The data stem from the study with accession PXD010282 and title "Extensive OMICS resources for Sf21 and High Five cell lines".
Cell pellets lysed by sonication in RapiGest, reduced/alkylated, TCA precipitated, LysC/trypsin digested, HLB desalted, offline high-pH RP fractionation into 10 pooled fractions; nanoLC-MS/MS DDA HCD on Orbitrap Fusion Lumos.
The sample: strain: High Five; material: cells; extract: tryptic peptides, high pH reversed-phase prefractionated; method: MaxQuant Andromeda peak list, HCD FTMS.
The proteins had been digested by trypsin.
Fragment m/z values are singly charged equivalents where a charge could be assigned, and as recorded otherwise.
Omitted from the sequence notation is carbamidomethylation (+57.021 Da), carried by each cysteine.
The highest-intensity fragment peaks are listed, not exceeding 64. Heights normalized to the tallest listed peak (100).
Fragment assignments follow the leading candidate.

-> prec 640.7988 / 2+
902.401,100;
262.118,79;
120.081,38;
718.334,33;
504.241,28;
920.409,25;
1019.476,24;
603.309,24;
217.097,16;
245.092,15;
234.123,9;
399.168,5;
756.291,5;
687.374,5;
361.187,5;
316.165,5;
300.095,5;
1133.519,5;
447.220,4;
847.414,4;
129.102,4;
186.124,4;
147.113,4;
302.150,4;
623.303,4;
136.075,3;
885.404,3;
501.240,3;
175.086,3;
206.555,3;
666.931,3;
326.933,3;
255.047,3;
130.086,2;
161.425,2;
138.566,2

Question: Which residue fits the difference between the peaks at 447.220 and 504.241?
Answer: gap=57.021; residue=glycine (G); residue mass=57.021

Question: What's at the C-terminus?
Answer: It is lysine (K).

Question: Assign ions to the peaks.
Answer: 147.11 -> y1, 447.22 -> y4, 504.24 -> y5, 603.31 -> y6, 718.33 -> y7, 920.41 -> y8, 1133.52 -> y10, 262.12 -> b2, 361.19 -> b3, 129.10 -> y1-18, 130.09 -> y1-17, 902.40 -> y8-18, 501.24 -> y9-18^2, 245.09 -> b2-17, 234.12 -> a2, 302.15 -> int VW(+15.99), 120.08 -> Imm-F

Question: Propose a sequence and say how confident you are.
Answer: FNVW(+15.99)DVGGQDK
Confidence: 0.90

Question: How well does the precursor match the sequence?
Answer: That is an error of -0.2 ppm, since the calculated m/z is 640.7989.